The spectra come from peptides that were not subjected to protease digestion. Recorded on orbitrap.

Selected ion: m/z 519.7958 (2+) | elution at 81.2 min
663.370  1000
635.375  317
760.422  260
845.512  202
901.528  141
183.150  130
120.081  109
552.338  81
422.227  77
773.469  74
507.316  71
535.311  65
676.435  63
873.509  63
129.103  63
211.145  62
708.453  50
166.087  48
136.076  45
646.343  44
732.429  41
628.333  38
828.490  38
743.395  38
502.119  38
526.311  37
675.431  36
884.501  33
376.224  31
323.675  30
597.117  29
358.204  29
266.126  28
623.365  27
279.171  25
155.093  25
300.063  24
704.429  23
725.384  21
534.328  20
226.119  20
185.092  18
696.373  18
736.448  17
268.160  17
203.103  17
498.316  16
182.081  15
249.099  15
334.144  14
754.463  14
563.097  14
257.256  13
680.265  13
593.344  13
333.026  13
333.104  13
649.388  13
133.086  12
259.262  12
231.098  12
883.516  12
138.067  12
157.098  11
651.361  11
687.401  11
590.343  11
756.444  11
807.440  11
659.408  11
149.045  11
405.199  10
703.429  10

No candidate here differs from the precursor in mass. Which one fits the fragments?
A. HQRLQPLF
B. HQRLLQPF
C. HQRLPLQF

It's A: HQRLQPLF.

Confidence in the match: 0.99
Explained peaks:
  663.370 b5
  635.375 a5
  760.422 b6
  845.512 a7
  901.528 y7
  183.150 int(PL-CO)
  120.081 F immonium
  422.227 b3
  773.469 y6
  507.316 a4
  535.311 b4
  873.509 b7
  211.145 int(PL)
  166.087 y1
  646.343 b5-NH3
  732.429 a6
  743.395 b6-NH3
  526.311 int(QRLQ)
  884.501 y7-NH3
  376.224 y3
  323.675 b5-NH3²⁺
  266.126 b2
  279.171 y2
  226.119 int(QP)
  268.160 b4²⁺
  249.099 b2-NH3
  756.444 y6-NH3
  405.199 b3-NH3